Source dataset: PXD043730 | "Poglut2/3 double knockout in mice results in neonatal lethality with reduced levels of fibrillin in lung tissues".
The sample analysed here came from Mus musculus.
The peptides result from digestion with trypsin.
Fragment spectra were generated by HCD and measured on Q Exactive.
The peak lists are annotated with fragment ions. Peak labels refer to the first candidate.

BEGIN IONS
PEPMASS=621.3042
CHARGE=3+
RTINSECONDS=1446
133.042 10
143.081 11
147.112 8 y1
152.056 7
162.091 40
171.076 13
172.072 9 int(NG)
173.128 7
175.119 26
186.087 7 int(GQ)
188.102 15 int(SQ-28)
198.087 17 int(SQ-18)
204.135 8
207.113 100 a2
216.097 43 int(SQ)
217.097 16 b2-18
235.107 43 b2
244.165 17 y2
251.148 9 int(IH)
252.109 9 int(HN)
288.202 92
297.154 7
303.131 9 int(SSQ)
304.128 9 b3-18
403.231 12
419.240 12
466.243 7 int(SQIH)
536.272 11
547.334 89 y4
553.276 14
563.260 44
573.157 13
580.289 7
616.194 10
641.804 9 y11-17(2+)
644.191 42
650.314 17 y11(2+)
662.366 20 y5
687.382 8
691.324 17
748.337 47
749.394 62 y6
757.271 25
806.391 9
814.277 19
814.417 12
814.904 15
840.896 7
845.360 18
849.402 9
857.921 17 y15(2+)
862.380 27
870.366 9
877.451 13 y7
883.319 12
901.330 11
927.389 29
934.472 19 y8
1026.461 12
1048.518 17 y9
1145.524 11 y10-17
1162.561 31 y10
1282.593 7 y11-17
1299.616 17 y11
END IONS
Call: FSSQIHNNGQSDFRPK
Confidence: 0.99
Close rivals: none in contention
PTMs: none
Share of listed intensity explained: 49%
Bonds covered: 12 of 15
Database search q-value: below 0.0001
Protein match: Lysyl oxidase homolog 2 (Loxl2, P58022)
Location: 601-616
Organism: Mus musculus
Likely co-fragmented peptide: C(cam)DC(cam)HALGSTNGQC(cam)DIR, 3+, precursor 621.92. Ions: 175.119 [y1], 288.202 [y2], 403.231 [y3], 563.260 [y4], 573.157 [b4], 644.191 [b5], 748.337 [y6], 757.271 [b6], 862.380 [y7], 901.330 [b8]